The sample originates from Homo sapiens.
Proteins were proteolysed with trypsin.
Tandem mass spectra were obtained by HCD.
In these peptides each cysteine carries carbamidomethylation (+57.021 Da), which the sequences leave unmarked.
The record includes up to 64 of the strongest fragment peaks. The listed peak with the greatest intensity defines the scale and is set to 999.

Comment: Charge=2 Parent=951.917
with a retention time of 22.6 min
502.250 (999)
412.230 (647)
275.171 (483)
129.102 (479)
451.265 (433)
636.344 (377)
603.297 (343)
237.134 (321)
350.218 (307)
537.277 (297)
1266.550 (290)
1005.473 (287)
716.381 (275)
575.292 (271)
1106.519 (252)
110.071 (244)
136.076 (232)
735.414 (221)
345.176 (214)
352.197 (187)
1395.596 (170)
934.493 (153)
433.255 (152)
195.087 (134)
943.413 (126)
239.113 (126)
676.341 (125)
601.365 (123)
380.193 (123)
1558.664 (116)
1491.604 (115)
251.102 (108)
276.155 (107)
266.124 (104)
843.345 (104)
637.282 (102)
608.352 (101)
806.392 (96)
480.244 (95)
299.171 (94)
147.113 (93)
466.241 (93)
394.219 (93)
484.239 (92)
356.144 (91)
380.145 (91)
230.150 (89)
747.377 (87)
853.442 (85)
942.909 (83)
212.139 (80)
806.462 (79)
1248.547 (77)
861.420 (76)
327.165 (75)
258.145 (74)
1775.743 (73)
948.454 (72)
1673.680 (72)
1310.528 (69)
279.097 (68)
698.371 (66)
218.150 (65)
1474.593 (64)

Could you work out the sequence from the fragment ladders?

Taking the precursor at m/z 951.917 with its charge of 2+, we get a neutral mass of 1901.819 Da.

y ladder, read from the C-terminal end, beginning with water plus a proton (19.018):
y1 147.113: +128.095 = K
y2 218.150: +71.037 = A
y3 275.171: +57.021 = G
y4 412.230: +137.059 = H
y5 575.292: +163.062 = Y
y6 676.341: +101.049 = T
y7 747.377: +71.036 = A
y8 861.420: +114.043 = N
y9 948.454: +87.034 = S
y10 1005.473: +57.019 = G
y11 1106.519: +101.046 = T
y12 1266.550: +160.031 = C(+57.02)
y13 1395.596: +129.046 = E
y14 1558.664: +163.068 = Y
y15 1673.680: +115.016 = D
Gap between the last y ion and the whole peptide (MH+): 229.15 = a gap that fits K + T (order open)

From the N-terminus, the b series, with one proton (1.007) as its origin:
b2 230.150: +229.143 = a gap that fits K + T (order open)
b3 345.176: +115.026 = D
b5 637.282: +292.106 = a gap that fits E + Y (order open)
b ion 1491.604: +854.322 = a stretch that the mass alone does not identify

The steps fix [229.143 Da]DYECTGSNATYHGAK, where a mass stands for residues that they leave open.

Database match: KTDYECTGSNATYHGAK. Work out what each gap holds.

- KT: calculated 229.143, observed 229.143
Calculated mass 1901.821 Da; observed 1901.819 Da.

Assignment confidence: 0.99
Peaks accounted for:
- immonium H, 110.07
- y1-H2O, 129.10
- immonium Y, 136.08
- y1, 147.11
- int(HG), 195.09
- b2-H2O, 212.14
- y2, 218.15
- b2, 230.15
- int(DY-CO), 251.10
- y3-NH3, 258.15
- int(HGA), 266.12
- y3, 275.17
- int(DY), 279.10
- b3-H2O, 327.17
- b3, 345.18
- int(TDY), 380.15
- y4-H2O, 394.22
- y4, 412.23
- y5, 575.29
- b5, 637.28
- y6, 676.34
- y7, 747.38
- b15++, 843.35
- y8, 861.42
- precursor-H2O++, 942.91
- precursor-H2O++ isotope, 943.41
- y9, 948.45
- y10, 1005.47
- y11, 1106.52
- y12-H2O, 1248.55
- y12, 1266.55
- b12-H2O, 1310.53
- y13, 1395.60
- b13, 1491.60
- y14, 1558.66
- y15, 1673.68